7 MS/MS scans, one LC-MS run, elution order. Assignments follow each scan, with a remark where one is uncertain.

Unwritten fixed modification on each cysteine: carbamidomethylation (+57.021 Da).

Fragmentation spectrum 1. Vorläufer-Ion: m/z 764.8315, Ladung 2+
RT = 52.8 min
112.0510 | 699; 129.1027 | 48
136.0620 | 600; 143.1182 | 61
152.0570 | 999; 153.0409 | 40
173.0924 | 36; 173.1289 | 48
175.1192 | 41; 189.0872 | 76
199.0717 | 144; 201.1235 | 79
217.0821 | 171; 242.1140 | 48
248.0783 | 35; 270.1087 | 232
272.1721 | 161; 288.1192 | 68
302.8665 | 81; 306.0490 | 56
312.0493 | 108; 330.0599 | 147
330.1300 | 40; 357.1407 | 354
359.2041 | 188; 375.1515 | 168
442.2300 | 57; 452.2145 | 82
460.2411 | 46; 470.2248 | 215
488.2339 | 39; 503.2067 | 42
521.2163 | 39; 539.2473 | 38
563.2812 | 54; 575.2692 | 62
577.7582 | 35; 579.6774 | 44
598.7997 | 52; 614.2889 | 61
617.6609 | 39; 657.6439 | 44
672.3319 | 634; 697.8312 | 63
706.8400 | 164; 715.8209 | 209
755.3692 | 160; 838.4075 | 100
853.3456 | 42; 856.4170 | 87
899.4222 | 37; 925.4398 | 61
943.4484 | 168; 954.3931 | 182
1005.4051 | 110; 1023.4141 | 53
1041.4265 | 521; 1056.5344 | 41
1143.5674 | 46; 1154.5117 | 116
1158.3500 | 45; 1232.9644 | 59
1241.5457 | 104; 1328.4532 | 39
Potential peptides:
1) DTASLSTT[+79.9663]PSESPR: 99%
What each peak is:
* 175.1192 = y1
* 272.1721 = y2
* 359.2041 = y3
* 672.3319 = y6
* 853.3456 = y7
* 521.2163 = y9(2+)
* 1154.5117 = y10
* 577.7582 = y10(2+)
* 1241.5457 = y11
* 217.0821 = b2
* 288.1192 = b3
* 375.1515 = b4
* 488.2339 = b5
* 575.2692 = b6
* 755.3692 = y7-98
* 1056.5344 = y10-98
* 1143.5674 = y11-98
* 199.0717 = b2-18
* 270.1087 = b3-18
* 357.1407 = b4-18
* 470.2248 = b5-18
* 189.0872 = a2
* 460.2411 = a5
* 173.0924 = int TA
* 173.1289 = int SL-28
* 201.1235 = int SL

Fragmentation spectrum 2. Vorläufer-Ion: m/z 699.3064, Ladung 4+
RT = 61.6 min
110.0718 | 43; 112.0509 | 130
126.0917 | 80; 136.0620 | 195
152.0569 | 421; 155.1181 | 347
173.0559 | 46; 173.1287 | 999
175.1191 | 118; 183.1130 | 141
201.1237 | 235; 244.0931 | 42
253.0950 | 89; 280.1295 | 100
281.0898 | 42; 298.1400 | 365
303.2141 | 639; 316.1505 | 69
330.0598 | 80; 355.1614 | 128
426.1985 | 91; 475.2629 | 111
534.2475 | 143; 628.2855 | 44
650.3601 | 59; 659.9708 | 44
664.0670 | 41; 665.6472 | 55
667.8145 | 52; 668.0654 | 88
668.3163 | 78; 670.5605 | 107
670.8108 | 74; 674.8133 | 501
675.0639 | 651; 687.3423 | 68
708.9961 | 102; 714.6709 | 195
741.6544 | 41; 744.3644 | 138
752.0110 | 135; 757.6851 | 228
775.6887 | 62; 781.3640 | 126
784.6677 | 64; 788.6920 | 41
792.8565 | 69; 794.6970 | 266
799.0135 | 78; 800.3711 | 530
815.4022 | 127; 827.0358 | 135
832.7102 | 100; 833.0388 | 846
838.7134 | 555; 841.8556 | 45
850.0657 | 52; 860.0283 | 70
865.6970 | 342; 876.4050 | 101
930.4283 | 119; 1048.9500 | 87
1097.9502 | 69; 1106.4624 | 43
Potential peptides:
1) S[+79.9663]LDGAEFSRPASVSENHDAGPDGDKR: 45%
2) SLDGAEFS[+79.9663]RPASVSENHDAGPDGDKR: 30%
3) SLDGAEFSRPASVS[+79.9663]ENHDAGPDGDKR: 15%
4) SLDGAEFSRPAS[+79.9663]VSENHDAGPDGDKR: 15%
The fragments leave the site open.
What each peak is for the first candidate:
* 175.1191 = y1
* 303.2141 = y2
* 475.2629 = y4
* 687.3423 = y6
* 744.3644 = y7
* 815.4022 = y8
* 930.4283 = y9
* 534.2475 = y10(2+)
* 876.4050 = y17(2+)
* 665.6472 = y19(3+)
* 714.6709 = y20(3+)
* 757.6851 = y21(3+)
* 781.3640 = y22(3+)
* 800.3711 = y23(3+)
* 838.7134 = y24(3+)
* 281.0898 = b2
* 183.1130 = b2-98
* 298.1400 = b3-98
* 355.1614 = b4-98
* 426.1985 = b5-98
* 253.0950 = a2
* 674.8133 = parent-98(4+)
* 173.0559 = int DG
* 244.0931 = int EN
* 316.1505 = int VSE
* 110.0718 = imm H
* 675.0639 = parent-98(4+)+i

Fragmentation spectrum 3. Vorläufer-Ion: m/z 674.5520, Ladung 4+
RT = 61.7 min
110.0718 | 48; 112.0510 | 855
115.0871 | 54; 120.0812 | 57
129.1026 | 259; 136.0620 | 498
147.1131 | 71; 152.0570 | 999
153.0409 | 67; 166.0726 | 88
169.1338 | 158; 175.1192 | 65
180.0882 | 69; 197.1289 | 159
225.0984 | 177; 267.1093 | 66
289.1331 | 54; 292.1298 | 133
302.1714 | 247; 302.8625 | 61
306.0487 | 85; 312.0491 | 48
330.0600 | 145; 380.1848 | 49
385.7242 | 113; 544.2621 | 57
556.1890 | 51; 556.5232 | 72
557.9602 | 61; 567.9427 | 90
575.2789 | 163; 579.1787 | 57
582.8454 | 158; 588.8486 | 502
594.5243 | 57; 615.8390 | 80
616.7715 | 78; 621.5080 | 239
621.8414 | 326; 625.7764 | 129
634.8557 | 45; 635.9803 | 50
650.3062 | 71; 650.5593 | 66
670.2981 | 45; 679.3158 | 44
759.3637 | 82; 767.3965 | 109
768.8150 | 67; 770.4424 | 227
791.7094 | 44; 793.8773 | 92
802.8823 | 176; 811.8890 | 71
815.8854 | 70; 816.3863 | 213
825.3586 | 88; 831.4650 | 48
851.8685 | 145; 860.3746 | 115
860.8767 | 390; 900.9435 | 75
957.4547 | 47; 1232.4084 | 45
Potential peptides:
1) SHS[+79.9663]DSDLSDHHEPICKPGLELNK: 25%
2) SHSDS[+79.9663]DLSDHHEPICKPGLELNK: 20%
3) SHSDSDLS[+79.9663]DHHEPICKPGLELNK: 10%
The fragments leave the site open.
What each peak is for the first candidate:
* 147.1131 = y1
* 770.4424 = y7
* 385.7242 = y7(2+)
* 634.8557 = y11(2+)
* 557.9602 = y14(3+)
* 225.0984 = b2
* 129.1026 = y1-18
* 670.2981 = parent-17(4+)
* 110.0718 = imm H

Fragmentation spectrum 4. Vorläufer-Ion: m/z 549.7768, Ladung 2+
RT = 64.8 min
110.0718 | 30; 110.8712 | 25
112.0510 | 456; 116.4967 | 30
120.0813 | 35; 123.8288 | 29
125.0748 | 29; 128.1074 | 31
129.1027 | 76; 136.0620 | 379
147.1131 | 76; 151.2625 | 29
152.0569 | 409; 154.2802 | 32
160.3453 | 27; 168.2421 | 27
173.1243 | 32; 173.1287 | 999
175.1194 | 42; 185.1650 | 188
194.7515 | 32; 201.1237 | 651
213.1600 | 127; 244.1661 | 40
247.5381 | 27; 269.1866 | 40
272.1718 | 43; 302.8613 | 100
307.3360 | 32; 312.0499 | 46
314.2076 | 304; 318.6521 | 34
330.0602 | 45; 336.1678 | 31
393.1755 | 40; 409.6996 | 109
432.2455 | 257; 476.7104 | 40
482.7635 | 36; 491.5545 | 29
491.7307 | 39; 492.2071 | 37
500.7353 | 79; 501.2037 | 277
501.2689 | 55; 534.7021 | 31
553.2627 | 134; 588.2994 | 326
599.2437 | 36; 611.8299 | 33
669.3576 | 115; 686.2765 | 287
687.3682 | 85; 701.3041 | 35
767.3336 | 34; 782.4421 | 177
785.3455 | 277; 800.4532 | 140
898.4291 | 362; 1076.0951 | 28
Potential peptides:
1) SLLVSS[+79.9663]PSTK: 98%
What each peak is:
* 147.1131 = y1
* 432.2455 = y4
* 599.2437 = y5
* 686.2765 = y6
* 785.3455 = y7
* 393.1755 = y7(2+)
* 898.4291 = y8
* 201.1237 = b2
* 314.2076 = b3
* 129.1027 = y1-18
* 501.2689 = y5-98
* 588.2994 = y6-98
* 687.3682 = y7-98
* 767.3336 = y7-18
* 800.4532 = y8-98
* 173.1287 = a2
* 185.1650 = int LV-28
* 213.1600 = int LV

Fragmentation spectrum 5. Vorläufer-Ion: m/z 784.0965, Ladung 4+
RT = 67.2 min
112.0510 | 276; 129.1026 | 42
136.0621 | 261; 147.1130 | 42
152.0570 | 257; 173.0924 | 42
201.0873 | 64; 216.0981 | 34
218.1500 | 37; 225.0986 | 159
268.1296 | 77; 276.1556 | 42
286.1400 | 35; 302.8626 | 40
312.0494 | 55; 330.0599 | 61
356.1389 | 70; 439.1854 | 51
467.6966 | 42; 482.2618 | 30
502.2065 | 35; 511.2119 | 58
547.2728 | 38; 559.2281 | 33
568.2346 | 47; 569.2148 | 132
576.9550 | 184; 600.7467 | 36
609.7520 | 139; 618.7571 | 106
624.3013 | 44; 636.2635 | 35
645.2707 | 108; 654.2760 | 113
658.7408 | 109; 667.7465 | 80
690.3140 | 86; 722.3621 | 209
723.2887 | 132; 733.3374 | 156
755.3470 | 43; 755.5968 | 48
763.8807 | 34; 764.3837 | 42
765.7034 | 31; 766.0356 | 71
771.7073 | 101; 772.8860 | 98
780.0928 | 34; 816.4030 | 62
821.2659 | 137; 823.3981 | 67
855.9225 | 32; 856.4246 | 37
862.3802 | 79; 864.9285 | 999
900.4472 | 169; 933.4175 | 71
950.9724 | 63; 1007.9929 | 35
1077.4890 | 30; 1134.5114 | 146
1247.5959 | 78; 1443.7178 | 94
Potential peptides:
1) SHMSGS[+79.9663]PGPGGSNTAPSTPVIGGSDKPGMEEK: 85%
2) SHMS[+79.9663]GSPGPGGSNTAPSTPVIGGSDKPGMEEK: 15%
The fragments leave the site open.
What each peak is for the first candidate:
* 147.1130 = y1
* 276.1556 = y2
* 690.3140 = y6
* 1077.4890 = y10
* 1134.5114 = y11
* 1247.5959 = y12
* 624.3013 = y12(2+)
* 1443.7178 = y14
* 722.3621 = y14(2+)
* 772.8860 = y15(2+)
* 816.4030 = y16(2+)
* 864.9285 = y17(2+)
* 576.9550 = y17(3+)
* 900.4472 = y18(2+)
* 950.9724 = y19(2+)
* 1007.9929 = y20(2+)
* 771.7073 = y24(3+)
* 225.0986 = b2
* 356.1389 = b3
* 821.2659 = b8
* 667.7465 = b14(2+)
* 129.1026 = y1-18
* 763.8807 = y15-18(2+)
* 855.9225 = y17-18(2+)
* 569.2148 = b6-98
* 723.2887 = b8-98
* 439.1854 = b10-98(2+)
* 467.6966 = b11-98(2+)
* 511.2119 = b12-98(2+)
* 568.2346 = b13-98(2+)
* 618.7571 = b14-98(2+)
* 658.7408 = b14-18(2+)
* 654.2760 = b15-98(2+)
* 173.0924 = int TA
* 216.0981 = int NT
* 268.1296 = int PST-18
* 286.1400 = int PST
* 482.2618 = int PSTPV
* 764.3837 = y15-18(2+)+i
* 856.4246 = y17-18(2+)+i

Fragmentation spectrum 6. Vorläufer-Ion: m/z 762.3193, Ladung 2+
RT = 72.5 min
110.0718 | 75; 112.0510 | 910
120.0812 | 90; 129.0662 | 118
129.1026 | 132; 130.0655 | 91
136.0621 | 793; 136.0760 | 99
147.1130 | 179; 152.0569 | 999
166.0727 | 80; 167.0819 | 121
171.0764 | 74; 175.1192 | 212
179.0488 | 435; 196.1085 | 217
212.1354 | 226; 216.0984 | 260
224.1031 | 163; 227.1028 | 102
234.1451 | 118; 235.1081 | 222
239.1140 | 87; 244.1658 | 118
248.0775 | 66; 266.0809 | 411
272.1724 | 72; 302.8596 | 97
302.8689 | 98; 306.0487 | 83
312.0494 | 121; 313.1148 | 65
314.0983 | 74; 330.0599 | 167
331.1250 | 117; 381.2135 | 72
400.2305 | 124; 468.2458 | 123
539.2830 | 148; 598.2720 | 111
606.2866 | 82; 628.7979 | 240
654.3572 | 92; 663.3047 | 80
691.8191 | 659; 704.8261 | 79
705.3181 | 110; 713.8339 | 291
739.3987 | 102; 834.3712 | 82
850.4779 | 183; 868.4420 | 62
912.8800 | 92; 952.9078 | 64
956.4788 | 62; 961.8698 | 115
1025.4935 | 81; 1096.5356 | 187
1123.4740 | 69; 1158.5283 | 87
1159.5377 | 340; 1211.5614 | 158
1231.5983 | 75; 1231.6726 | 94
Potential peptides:
1) TNDAS[+79.9663]SESIASFSK: 55%
2) TNDASS[+79.9663]ESIASFSK: 35%
The fragments leave the site open.
What each peak is for the first candidate:
* 147.1130 = y1
* 234.1451 = y2
* 381.2135 = y3
* 468.2458 = y4
* 539.2830 = y5
* 739.3987 = y7
* 868.4420 = y8
* 216.0984 = b2
* 331.1250 = b3
* 129.1026 = y1-18
* 313.1148 = b3-18
* 314.0983 = b3-17
* 120.0812 = imm F

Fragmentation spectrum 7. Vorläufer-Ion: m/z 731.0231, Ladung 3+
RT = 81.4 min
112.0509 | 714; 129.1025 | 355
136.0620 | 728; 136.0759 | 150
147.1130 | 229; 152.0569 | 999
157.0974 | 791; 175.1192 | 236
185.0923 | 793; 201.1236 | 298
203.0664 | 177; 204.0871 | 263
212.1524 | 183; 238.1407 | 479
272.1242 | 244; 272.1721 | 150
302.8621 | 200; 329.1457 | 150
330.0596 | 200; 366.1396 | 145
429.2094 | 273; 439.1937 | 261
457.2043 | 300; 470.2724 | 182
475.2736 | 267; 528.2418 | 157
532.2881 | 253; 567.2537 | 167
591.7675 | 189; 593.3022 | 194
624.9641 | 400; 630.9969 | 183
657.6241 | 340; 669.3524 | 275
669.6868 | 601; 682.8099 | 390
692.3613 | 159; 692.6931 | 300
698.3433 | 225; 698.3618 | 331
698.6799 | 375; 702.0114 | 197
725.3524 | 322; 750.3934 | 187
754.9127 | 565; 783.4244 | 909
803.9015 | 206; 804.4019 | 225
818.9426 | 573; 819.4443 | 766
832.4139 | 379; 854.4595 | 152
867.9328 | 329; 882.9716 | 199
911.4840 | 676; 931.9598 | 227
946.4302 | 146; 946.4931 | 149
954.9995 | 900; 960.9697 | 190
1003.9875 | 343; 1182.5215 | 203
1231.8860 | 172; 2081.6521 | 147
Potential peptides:
1) SPSGGAAGPLLTPSQS[+79.9663]LDGSRR: 60%
2) SPSGGAAGPLLTPS[+79.9663]QSLDGSRR: 35%
The fragments leave the site open.
What each peak is for the first candidate:
* 175.1192 = y1
* 475.2736 = y4
* 238.1407 = y4(2+)
* 1182.5215 = y10
* 591.7675 = y10(2+)
* 803.9015 = y14(2+)
* 832.4139 = y15(2+)
* 867.9328 = y16(2+)
* 931.9598 = y18(2+)
* 1003.9875 = y20(2+)
* 702.0114 = y21(3+)
* 185.0923 = b2
* 272.1242 = b3
* 329.1457 = b4
* 457.2043 = b6
* 528.2418 = b7
* 593.3022 = y11-98(2+)
* 754.9127 = y14-98(2+)
* 783.4244 = y15-98(2+)
* 818.9426 = y16-98(2+)
* 854.4595 = y17-98(2+)
* 882.9716 = y18-98(2+)
* 911.4840 = y19-98(2+)
* 954.9995 = y20-98(2+)
* 439.1937 = b6-18
* 567.2537 = b8-18
* 157.0974 = a2
* 429.2094 = a6
* 698.3618 = parent-98(3+)
* 725.3524 = parent-17(3+)
* 804.4019 = y14(2+)+i
* 819.4443 = y16-98(2+)+i

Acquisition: Material from Homo sapiens was analysed. Postmortem brain regions affected in the limbic stage of Alzheimer's disease (Braak III-IV) were compared with control brains by global proteomics, acetylation stoichiometry and phosphoproteomics. The regions are total hippocampus, CA1, entorhinal cortex and perirhinal cortex. Only 7 runs are deposited here, all from Alzheimer's disease tissue, mostly phosphoproteome runs. Experimental condition: material: brain tissue, entorhinal cortex; clinical group: Alzheimer's disease (Braak stage III-IV); extract: Fe(III)-IMAC phosphopeptide enrichment. The protease used was trypsin. MS2 spectra: HCD, acquired on Q Exactive HF.